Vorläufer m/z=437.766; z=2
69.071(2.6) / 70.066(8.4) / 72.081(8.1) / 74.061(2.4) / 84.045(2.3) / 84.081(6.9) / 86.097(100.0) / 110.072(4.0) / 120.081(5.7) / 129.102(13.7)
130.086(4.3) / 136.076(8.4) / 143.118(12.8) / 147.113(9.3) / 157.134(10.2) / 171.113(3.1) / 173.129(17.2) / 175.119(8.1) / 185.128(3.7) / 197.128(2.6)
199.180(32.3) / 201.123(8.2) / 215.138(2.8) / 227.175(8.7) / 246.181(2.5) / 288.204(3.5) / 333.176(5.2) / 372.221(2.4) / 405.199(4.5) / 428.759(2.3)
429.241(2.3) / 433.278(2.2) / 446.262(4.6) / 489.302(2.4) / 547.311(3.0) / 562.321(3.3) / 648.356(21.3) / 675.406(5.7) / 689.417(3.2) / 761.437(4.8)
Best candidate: ILTTLGEK, probability 75%; alternatively LLTTLGEK, probability 25%
Fragment matches for the first candidate: imm(T) 74.061, imm(E-H2O) 84.045, imm(K-NH3) 84.081, imm(L/I) 86.097, y1-H2O 129.102, y1-NH3 130.086, internal-LG-CO 143.118, y1 147.113, internal-LG 171.113, internal-LT-H2O 197.128, a2 199.180, internal-LT 215.138, b2 227.175, y3 333.176, y7-H2O 2+ 372.221, p-H2O 2+ 428.759, y4 446.262, y5 547.311, y6 648.356, y7 761.437

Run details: Taxonomy: Nasonia vitripennis. Tissues crushed in liquid nitrogen, lysed in PBS with 0.1% SDS and protease inhibitors; 15 µg short-run SDS-PAGE, single band in-gel reduced, alkylated, trypsin-digested; label-free nanoLC-MS/MS on Q Exactive HF. Protein digestion was performed with trypsin. The spectra were recorded on Q Exactive HF.